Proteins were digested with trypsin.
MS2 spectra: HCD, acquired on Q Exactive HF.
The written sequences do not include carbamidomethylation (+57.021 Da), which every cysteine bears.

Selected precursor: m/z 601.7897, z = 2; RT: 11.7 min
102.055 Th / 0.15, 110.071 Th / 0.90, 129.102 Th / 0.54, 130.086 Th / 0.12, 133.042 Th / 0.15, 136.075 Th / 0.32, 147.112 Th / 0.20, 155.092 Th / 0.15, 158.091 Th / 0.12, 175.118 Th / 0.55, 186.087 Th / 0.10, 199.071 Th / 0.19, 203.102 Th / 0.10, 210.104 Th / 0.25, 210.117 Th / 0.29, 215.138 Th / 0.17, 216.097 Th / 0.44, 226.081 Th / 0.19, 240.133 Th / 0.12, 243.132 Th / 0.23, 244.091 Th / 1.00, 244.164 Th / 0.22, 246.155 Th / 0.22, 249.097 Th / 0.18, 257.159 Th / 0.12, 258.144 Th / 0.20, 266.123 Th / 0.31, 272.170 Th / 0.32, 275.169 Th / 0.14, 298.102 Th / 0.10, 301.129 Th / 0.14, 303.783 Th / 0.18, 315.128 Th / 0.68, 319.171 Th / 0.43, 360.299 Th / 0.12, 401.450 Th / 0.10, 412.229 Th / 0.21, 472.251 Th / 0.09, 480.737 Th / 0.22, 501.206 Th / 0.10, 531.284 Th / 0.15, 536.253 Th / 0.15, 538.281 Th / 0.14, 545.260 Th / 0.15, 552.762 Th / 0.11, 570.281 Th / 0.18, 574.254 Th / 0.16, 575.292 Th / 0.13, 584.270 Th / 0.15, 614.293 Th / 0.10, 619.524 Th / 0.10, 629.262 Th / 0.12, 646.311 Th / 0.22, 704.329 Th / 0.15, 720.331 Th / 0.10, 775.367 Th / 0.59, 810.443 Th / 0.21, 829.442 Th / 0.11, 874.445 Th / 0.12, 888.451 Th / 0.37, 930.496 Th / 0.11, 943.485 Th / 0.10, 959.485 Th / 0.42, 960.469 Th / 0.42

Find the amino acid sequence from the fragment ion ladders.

The precursor ion (m/z 601.7897, charge 2+) has a neutral mass of 1201.565 Da.

The y series goes from the C-terminus, and its starting value is water plus a proton (19.018):
y1 147.112: +128.094 = K
y2 275.169: +128.057 = Q
y3 412.229: +137.060 = H
y4 575.292: +163.063 = Y
y5 704.329: +129.037 = E
y6 775.367: +71.038 = A
y7 888.451: +113.084 = L/I
y8 959.485: +71.034 = A
From the final y ion to the full peptide (MH+): 243.09 = a gap (could be D + Q, or E + N, or G + W, in either order)

Reading the b ions from the N-terminus, with a proton (1.007) as the start:
b2 244.091: +243.084 = a gap (could be D + Q, or E + N, or G + W, in either order)
b3 315.128: +71.037 = A

The steps fix [gap 243.084]ALAEYHQK, where a mass stands for residues that they leave open. Read L as L or I.

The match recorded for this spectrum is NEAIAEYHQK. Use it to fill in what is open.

243.084: NE, 243.086 by calculation
Its calculated mass is 1201.573 Da, and the precursor gives 1201.565.

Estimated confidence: 99%
Ion assignments:
102.06 immonium E
110.07 immonium H
129.10 y1-H2O
130.09 y1-NH3
136.08 immonium Y
147.11 y1
216.10 a2
226.08 b2-H2O
244.09 b2
257.16 y2-H2O
258.14 y2-NH3
266.12 HQ internal
275.17 y2
298.10 b3-NH3
301.13 YH internal
315.13 b3
412.23 y3
501.21 AEYH internal
536.25 y9-NH3++
575.29 y4
704.33 y5
775.37 y6
888.45 y7
959.49 y8